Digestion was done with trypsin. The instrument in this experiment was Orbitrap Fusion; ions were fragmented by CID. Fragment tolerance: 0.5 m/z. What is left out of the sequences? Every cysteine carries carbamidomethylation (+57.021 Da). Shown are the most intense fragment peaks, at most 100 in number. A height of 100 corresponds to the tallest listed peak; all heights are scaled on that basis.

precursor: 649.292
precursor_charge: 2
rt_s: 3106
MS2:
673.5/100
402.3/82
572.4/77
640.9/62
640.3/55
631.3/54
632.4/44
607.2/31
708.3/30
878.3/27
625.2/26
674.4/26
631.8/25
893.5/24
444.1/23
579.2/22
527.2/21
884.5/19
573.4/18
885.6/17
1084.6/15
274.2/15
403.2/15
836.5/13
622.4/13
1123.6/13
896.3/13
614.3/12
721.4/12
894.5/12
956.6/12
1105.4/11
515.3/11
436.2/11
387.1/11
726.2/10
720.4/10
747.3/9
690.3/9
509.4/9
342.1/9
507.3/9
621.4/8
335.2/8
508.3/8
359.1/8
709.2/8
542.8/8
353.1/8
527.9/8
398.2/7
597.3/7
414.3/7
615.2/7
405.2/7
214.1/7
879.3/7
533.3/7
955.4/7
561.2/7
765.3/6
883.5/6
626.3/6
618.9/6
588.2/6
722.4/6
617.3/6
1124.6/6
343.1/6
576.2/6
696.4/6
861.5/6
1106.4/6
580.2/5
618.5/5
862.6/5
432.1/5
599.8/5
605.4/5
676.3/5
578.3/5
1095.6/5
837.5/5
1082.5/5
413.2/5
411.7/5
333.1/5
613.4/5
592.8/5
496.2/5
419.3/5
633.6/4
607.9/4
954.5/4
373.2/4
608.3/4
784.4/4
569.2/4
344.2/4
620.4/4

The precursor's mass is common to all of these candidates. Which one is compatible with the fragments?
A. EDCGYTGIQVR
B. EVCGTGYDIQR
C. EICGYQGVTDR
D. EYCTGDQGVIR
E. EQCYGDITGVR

Option: A; peptide: EDCGYTGIQVR. For the b and y ions, the match counts are 13 for A, 1 for B, 5 for C, 7 for D and 4 for E.

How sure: firm, 99%
Assigned peaks: y2+ +VR (274.2), y3+ +Q (402.3), y4+ +I (515.3), y5+ +G (572.4), y6+ +T (673.5), y7+ +Y (836.5), y8+ +G (893.5), y9++ +C (527.2), b3+ +EDC (405.2), b5+ +GY (625.2), b6+ +T (726.2), b8+ +GI (896.3), b10+ +QV (1123.6), b3-H2O+ (387.1), b4-H2O+ (444.1), b5-H2O+ (607.2), b6-H2O+ (708.3), b7-H2O+ (765.3), b8-H2O+ (878.3), b10-H2O+ (1105.4), precursor-H2O++ (640.3), y3+ M+1 (403.2), y5+ M+1 (573.4), b5+ M+1 (626.3), y6+ M+1 (674.4), b6-H2O+ M+1 (709.2), y7+ M+1 (837.5), b8-H2O+ M+1 (879.3), y8+ M+1 (894.5), b10+ M+1 (1124.6)